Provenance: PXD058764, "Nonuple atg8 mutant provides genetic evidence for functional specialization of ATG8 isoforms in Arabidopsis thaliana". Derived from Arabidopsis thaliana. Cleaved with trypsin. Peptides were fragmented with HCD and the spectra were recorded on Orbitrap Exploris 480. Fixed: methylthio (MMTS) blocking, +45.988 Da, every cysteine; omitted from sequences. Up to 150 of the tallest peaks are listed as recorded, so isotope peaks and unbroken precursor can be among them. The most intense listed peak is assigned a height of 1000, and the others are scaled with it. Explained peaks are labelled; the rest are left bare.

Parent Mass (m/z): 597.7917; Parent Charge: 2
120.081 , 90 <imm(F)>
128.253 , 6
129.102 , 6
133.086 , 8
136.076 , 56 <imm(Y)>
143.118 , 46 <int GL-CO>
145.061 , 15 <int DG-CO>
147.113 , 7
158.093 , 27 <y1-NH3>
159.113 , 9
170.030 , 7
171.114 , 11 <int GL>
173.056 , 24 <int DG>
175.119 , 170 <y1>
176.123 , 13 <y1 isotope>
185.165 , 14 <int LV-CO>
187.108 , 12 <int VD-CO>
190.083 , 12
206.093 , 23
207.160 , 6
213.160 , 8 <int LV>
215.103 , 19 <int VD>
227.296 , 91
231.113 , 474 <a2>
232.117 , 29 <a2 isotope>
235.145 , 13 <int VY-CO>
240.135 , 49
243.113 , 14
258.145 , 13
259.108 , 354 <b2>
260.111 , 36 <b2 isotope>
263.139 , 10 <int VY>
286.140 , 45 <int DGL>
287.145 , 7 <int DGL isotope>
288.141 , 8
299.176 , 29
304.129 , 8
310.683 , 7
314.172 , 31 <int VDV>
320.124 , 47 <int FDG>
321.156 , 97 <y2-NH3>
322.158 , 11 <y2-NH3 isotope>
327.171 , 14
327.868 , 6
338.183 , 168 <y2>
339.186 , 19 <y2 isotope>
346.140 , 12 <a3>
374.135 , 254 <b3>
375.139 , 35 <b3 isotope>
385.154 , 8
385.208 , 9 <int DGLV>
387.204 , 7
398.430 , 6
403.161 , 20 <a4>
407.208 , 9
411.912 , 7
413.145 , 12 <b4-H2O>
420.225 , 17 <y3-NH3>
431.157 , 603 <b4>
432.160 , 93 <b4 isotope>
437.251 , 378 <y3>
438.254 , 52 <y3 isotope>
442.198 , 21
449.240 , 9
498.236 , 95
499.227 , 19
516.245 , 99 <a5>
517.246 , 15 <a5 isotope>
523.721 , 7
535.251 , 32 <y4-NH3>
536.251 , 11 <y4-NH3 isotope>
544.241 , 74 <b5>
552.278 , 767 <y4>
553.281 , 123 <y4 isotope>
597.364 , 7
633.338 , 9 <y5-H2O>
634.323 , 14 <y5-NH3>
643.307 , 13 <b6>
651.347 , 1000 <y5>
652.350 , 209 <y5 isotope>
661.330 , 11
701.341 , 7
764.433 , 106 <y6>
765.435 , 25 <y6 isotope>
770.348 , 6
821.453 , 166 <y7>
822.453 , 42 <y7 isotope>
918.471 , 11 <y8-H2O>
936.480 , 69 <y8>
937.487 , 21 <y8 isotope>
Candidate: [-17.0265]-QFDGLVDVYR, very strong
Formula: C55H79N13O17; Intensity explained: 92%; Cleavages seen: 8 of 9; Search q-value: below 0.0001; Protein: ADP,ATP carrier protein 1, mitochondrial (AAC1, P31167); Location: 228-237; Protein's organism: Arabidopsis thaliana; Precursor neutral mass: 1193.569 Da; Order taken from the database: Q1-F2